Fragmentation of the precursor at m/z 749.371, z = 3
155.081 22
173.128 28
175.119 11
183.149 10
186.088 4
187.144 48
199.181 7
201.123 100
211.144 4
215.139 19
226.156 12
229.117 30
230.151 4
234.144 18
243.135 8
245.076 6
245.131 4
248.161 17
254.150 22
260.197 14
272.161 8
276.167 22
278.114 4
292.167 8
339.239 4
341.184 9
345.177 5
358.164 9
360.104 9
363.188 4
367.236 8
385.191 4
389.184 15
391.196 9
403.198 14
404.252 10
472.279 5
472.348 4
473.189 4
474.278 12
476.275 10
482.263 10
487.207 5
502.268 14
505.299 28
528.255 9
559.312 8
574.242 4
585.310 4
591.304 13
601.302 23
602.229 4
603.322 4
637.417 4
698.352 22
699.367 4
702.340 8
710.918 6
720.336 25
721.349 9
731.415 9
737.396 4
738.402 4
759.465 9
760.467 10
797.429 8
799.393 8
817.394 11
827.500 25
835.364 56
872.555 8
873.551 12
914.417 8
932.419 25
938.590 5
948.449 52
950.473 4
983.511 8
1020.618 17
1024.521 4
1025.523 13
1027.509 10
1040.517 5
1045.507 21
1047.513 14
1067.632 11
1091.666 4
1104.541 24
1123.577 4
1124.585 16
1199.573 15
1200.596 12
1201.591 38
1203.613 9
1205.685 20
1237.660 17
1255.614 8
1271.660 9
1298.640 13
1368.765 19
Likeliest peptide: DIEESKTELPGVLDEDLESK (firm, 99%)
Molecular formula: C95H156N22O40 | Monoisotopic mass: 2245.0849 Da | Intensity explained: 44% | Cleavages seen: 16 of 19 | Precursor neutral mass: 2245.091 Da | Stretches of unproven order: D1-I2, T7-E8, S19-K20
Assigned peaks:
m/z 201.123: a2
m/z 229.117: b2
m/z 234.144: y2
m/z 254.150: int(PGV)
m/z 345.177: y3-H2O
m/z 358.164: b3
m/z 360.104: int(DED)
m/z 363.188: y3
m/z 367.236: int(LPGV)
m/z 472.279: int(KTEL)
m/z 473.189: int(LDED)
m/z 476.275: y4
m/z 482.263: int(PGVLD)
m/z 487.207: b4
m/z 574.242: b5
m/z 591.304: y5
m/z 601.302: y11++
m/z 702.340: b6
m/z 720.336: y6
m/z 835.364: y7
m/z 914.417: b8-H2O
m/z 932.419: b8
m/z 948.449: y8
m/z 1027.509: b9-H2O
m/z 1045.507: b9
m/z 1047.513: y9
m/z 1104.541: y10
m/z 1199.573: b11
m/z 1201.591: y11
m/z 1298.640: b12

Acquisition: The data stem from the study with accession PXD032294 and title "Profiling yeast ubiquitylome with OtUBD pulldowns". Sample: Saccharomyces cerevisiae. Yeast grown in YPD to mid-log phase and lysed by cryogrinding with NEM. Lysate was native or urea-denatured, then pulled down with OtUBD or control resin and eluted with glycine pH 2.5. Proteins were MMTS-alkylated, trypsin-digested and analysed by LC-MS/MS on a Q Exactive. The sample: material: whole cell lysate, affinity pulldown eluate; medium: YPD; time: mid-exponential phase. Proteins were subjected to digestion with trypsin. MS instrument: Q Exactive.